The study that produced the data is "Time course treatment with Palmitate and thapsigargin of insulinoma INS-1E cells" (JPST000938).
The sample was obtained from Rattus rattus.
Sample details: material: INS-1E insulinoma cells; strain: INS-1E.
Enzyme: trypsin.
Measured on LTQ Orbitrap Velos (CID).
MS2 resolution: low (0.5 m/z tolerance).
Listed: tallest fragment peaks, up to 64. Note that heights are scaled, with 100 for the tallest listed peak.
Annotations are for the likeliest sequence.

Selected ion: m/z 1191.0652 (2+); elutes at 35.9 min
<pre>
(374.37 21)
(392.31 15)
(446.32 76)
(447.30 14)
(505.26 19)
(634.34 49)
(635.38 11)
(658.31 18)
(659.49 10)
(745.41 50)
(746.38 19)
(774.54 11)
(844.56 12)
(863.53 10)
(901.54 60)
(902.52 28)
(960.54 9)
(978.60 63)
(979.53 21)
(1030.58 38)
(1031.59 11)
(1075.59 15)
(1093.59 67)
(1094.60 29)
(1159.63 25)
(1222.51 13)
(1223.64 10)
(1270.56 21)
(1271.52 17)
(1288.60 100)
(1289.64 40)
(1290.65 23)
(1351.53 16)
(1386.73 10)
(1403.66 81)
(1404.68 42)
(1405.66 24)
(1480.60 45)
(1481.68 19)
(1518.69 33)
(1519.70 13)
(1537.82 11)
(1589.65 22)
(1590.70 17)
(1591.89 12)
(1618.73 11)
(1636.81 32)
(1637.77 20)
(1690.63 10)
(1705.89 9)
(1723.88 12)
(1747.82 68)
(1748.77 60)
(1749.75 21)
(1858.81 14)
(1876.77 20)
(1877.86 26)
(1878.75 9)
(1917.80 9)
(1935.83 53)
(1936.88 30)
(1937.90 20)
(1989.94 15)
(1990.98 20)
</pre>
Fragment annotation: 392.31 b1, 446.32 y4, 447.30 y4 isotope, 505.26 b2, 634.34 b3, 635.38 b3 isotope, 658.31 y6, 659.49 y6 isotope, 745.41 y7, 746.38 y7 isotope, 774.54 b5-H2O, 844.56 y8, 863.53 b6, 901.54 y9, 902.52 y9 isotope, 960.54 b7-H2O, 978.60 b7, 979.53 b7 isotope, 1030.58 y10, 1031.59 y10 isotope, 1075.59 b8-H2O, 1093.59 b8, 1094.60 b8 isotope, 1159.63 y11, 1222.51 b9, 1223.64 b9 isotope, 1270.56 y12-H2O, 1271.52 y12-H2O isotope, 1288.60 y12, 1289.64 y12 isotope, 1351.53 b10, 1386.73 y13-NH3, 1403.66 y13, 1404.68 y13 isotope, 1480.60 b11, 1481.68 b11 isotope, 1518.69 y14, 1537.82 b12, 1589.65 y15, 1590.70 y15 isotope, 1618.73 b13-H2O, 1636.81 b13, 1637.77 b13 isotope, 1705.89 b14-H2O, 1723.88 b14, 1747.82 y17, 1748.77 y17 isotope, 1858.81 y18-H2O, 1876.77 y18, 1877.86 y18 isotope, 1917.80 b16-H2O, 1935.83 b16, 1936.88 b16 isotope, 1989.94 y19, 1990.98 y19 isotope
Proposed peptide: [iTRAQ8plex]-SIEGTADDEEEGVSPDSAIR
How sure: 0.99
Modifications: an iTRAQ 8-plex tag on the N-terminus
Error: -1.1 ppm
Matched intensity: 91%
Protein: Sister chromatid cohesion protein PDS5 homolog A (Pds5a, A4L9P7)
Location: 637-656
Measured neutral mass: 2380.116 Da